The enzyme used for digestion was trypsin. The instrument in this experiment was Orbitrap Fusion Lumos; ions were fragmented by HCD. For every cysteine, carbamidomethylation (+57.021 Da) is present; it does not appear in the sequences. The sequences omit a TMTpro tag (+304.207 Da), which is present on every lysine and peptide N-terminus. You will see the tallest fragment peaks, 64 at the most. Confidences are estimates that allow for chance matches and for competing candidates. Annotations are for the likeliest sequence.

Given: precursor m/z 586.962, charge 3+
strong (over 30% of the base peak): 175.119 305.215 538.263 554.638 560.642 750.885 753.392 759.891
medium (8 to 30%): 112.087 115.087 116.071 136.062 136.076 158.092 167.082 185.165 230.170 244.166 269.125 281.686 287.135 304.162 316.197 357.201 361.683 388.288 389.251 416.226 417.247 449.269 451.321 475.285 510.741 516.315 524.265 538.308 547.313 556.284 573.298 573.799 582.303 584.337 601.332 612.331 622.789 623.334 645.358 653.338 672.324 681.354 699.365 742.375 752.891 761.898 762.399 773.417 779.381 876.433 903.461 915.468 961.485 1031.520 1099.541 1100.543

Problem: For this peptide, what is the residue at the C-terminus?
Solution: Arginine (R)

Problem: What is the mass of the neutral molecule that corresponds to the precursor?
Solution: 1757.864 Da. Working: subtract the proton mass 1.00728 from the m/z, then multiply by 3.

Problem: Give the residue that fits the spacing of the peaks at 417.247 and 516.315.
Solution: The step is 99.068; valine (V) has residue mass 99.068 and matches it.

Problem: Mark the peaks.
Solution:
mz,ion
175.119,y1+ +R
304.162,y2+ +E
417.247,y3+ +L
516.315,y4+ +V
645.358,y5+ +E
773.417,y6+ +Q
281.686,b2++ +TR
158.092,y1-NH3+
287.135,y2-NH3+
1099.541,y9-H3PO4+
316.197,b3-H3PO4++
573.298,b7-H3PO4++
112.087,imm(R-NH3)
305.215,cleaved tag

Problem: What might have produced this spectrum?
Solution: TRS(+79.97)QEQEVLER, high, 95%

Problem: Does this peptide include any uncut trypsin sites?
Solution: 1 found, after R2.

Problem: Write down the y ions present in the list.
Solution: y1, y2, y3, y4, y5 and y6.